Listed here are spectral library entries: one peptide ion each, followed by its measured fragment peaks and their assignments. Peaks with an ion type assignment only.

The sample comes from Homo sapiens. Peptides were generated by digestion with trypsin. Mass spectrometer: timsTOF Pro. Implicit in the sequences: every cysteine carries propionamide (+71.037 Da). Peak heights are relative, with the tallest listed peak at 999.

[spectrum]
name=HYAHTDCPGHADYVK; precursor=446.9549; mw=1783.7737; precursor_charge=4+
m/z abundance Annotation
266.128 149 int. GHA
273.136 305 a2
301.132 523 b2
354.155 999 b3-H2O
363.155 583 b6^2
372.170 475 b3
381.151 189 int. GHAD
441.174 152 b7-H2O^2
450.180 481 b7^2
478.206 794 int. PGHAD
481.232 157 a4
487.197 159 int. HADY
509.229 458 b4
524.275 255 y4
527.213 200 b9^2
595.309 240 y5
641.268 337 int. PGHADY
725.303 499 b6
789.387 205 y7
899.347 282 b7
Chance of being right: 99%

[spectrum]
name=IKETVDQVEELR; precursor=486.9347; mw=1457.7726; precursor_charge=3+
m/z abundance Annotation
371.234 64 b3
399.234 81 y3-H2O
417.249 194 y3
472.277 181 b4
528.280 168 y4-H2O
546.291 999 y4
571.346 67 b5
634.319 104 b11-NH3^2
645.358 451 y5
668.364 57 b6-H2O
686.374 255 b6
756.389 160 y6-NH3
773.414 159 y6
797.409 62 b7-NH3
814.423 195 b7
871.418 82 y7-NH3
888.453 63 y7
913.493 58 b8
Chance of being right: 99%

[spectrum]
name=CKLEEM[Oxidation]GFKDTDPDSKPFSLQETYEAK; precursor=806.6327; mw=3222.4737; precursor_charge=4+
m/z abundance Annotation
218.151 99 y2
303.148 148 b2
428.211 88 int. PDSK
510.254 117 y4
545.274 118 b4
611.301 182 y5
656.824 869 y11^2
734.319 100 b12-NH3^2
740.341 188 y6
742.823 999 b12^2
764.389 478 y13^2
790.625 138 p-CH4SO^4
848.862 307 b14^2
849.363 442 b14^2 13C
851.370 122 y7-NH3
868.406 235 y7
870.423 831 y15^2
892.377 136 b15^2
956.428 331 b16^2
974.447 89 y25^3
974.783 210 y25^3 13C
981.484 111 y8
982.492 133 y8 13C
1002.775 92 b25^3
1003.112 206 b25^3 13C
1035.979 85 y18^2
1068.519 216 y9
1215.582 118 y10
1312.645 602 y11
Chance of being right: 99%

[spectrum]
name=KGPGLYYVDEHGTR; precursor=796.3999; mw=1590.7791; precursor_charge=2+
m/z abundance Annotation
453.286 175 b5
470.247 553 y4
599.286 667 y5
616.354 480 b6
703.844 797 y12^2
714.317 578 y6
732.353 605 y13^2
732.852 867 y13^2 13C
787.388 179 p-H2O^2
787.886 700 p-NH3^2
813.382 465 y7
976.451 999 y8
993.512 289 b9
1139.507 411 y9
Chance of being right: 99%